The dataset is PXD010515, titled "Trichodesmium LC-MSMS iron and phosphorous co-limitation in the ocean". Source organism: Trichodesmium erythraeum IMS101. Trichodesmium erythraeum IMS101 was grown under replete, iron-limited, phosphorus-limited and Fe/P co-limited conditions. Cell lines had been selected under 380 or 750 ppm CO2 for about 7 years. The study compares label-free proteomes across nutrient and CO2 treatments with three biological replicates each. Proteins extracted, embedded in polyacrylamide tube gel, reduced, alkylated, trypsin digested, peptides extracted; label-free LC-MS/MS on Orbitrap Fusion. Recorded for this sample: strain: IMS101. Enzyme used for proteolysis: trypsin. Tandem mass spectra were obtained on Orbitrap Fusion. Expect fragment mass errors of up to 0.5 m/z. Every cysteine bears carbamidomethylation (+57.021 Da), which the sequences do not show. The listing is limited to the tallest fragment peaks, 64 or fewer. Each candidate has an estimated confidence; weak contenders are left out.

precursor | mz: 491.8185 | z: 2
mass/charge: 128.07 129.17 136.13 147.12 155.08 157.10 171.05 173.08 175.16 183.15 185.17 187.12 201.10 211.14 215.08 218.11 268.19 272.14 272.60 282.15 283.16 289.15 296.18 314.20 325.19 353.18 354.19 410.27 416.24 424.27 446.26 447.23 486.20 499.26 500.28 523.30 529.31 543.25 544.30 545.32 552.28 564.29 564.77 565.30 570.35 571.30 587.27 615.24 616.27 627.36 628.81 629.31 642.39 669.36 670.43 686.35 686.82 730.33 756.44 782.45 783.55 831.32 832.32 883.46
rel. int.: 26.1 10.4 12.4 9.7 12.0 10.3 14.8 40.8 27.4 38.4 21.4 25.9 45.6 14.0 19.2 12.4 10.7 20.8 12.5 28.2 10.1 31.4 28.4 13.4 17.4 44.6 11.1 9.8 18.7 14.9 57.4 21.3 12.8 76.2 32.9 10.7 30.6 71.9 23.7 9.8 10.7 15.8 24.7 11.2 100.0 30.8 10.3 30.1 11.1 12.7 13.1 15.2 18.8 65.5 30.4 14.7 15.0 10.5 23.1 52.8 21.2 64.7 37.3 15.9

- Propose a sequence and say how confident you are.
  - VTLVAPIAAK, 99%

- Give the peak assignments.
  570.35 → y6
499.26 → y5
669.36 → y7
782.45 → y8
201.10 → b2
173.08 → a2
183.15 → b2-H2O
500.28 → y5 13C
289.15 → y3
571.30 → y6 13C
670.43 → y7 13C
296.18 → b3-H2O
783.55 → y8 13C
272.14 → y3-NH3
883.46 → y9
314.20 → b3
218.11 → y2
147.12 → y1

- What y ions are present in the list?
  y1, y2, y3, y5, y6, y7, y8 and y9.